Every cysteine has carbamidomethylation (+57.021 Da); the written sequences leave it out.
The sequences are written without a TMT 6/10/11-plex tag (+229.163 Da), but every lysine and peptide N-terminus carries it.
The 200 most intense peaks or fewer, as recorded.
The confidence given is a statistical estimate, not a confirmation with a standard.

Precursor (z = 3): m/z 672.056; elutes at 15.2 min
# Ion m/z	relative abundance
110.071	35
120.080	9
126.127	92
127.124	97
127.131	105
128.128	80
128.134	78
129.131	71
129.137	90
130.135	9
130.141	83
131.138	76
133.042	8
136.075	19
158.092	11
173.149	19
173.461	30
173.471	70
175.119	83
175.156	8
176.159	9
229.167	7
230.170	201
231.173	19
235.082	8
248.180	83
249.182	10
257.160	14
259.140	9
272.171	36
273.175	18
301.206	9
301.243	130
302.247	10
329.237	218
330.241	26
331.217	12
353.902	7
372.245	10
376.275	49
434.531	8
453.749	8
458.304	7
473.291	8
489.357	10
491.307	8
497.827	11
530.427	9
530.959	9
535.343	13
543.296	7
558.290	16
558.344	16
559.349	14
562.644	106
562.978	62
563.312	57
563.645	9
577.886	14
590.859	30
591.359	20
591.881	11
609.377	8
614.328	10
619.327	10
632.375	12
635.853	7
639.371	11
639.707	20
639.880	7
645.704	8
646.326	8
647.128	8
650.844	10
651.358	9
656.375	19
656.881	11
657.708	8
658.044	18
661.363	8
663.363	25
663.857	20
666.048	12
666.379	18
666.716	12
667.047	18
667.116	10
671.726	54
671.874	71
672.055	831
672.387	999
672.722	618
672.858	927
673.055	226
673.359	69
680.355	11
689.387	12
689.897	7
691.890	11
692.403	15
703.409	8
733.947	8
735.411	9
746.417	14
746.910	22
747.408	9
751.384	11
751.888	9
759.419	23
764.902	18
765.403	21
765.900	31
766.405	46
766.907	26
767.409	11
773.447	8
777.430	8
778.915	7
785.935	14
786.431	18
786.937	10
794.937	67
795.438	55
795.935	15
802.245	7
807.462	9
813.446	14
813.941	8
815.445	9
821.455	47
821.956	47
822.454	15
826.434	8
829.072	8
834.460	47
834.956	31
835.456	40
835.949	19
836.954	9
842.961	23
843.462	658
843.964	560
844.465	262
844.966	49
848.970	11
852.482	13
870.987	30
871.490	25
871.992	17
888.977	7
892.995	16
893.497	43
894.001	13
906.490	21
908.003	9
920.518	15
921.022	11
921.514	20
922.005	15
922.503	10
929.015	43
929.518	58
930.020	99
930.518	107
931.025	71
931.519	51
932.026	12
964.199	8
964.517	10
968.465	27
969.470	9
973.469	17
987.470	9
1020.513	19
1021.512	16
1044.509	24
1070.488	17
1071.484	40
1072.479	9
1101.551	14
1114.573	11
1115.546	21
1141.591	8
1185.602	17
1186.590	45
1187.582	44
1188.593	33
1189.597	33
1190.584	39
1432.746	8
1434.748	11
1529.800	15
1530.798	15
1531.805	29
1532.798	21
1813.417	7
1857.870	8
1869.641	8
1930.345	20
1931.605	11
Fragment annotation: 126.13: reporter ion, 127.12: reporter ion, 127.13: reporter ion, 128.13: reporter ion, 128.13: reporter ion, 129.13: reporter ion, 129.14: reporter ion, 130.14: reporter ion, 130.14: reporter ion, 131.14: reporter ion, 158.09: y1-NH3, 175.12: y1, 230.17: intact tag, 231.17: intact tag iso1, 257.16: y2-NH3, 301.24: a1, 302.25: a1 iso1, 329.24: b1, 330.24: b1 iso1, 497.83: b5++, 562.64: y14+++, 562.98: y14+++ iso1, 563.31: y14+++ iso2, 563.65: y14+++ iso3, 590.86: b7++, 591.36: b7++ iso1, 632.38: y6, 656.38: b8++, 656.88: b8++ iso1, 666.05: precursor-H2O+++, 666.38: precursor-NH3+++, 666.72: precursor-NH3+++ iso1, 667.05: precursor-NH3+++ iso2, 672.06: precursor+++, 672.39: precursor+++ iso1, 672.72: precursor+++ iso2, 673.06: precursor+++ iso3, 689.39: y11++, 691.89: b9++, 703.41: y7, 735.41: b10++, 746.42: y12++, 777.43: b11-NH3++, 785.94: b11++, 786.43: y13-NH3++, 786.94: y13-NH3++ iso1, 794.94: y13++, 795.44: y13++ iso1, 795.94: y13++ iso2, 821.46: b12++, 821.96: b12++ iso1, 822.45: b12++ iso2, 843.46: y14++, 843.96: y14++ iso1, 844.47: y14++ iso2, 844.97: y14++ iso3, 852.48: internal PPNKGE, 870.99: b13++, 871.49: b13++ iso1, 871.99: b13++ iso2, 920.52: b14++, 921.02: b14++ iso1, 1020.51: y10, 1021.51: y10 iso1
Ranked matches:
1. VPPNKGEMASTAVVR, 99%
Formula: C82[13C]8H154N22[15N]2O25S; Monoisotopic mass: 2013.1447 Da; Cleavages seen: 13 of 14; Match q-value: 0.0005; Observed mass: 2013.146 Da; Order not shown by the fragments: G6-E7
Another precursor seems to contribute: AATASQFYTR [z=2] - 372.25: b2, 473.29: b3, 759.42: b6, 906.49: b7, 973.47: y8, 1044.51: y9

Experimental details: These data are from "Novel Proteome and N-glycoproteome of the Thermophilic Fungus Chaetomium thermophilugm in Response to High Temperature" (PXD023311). Material from Thermochaetoides thermophila was analysed. Sample details: strain: CGMCC 3.17990; material: mycelium; medium: CCM medium; time: 3 days growth; temperature: 30, 50 and 55 °C mixed in one TMT set; fraction: 1. Peptides were generated by digestion with trypsin. The mass spectrometer used was Q Exactive Plus, with HCD as the fragmentation method.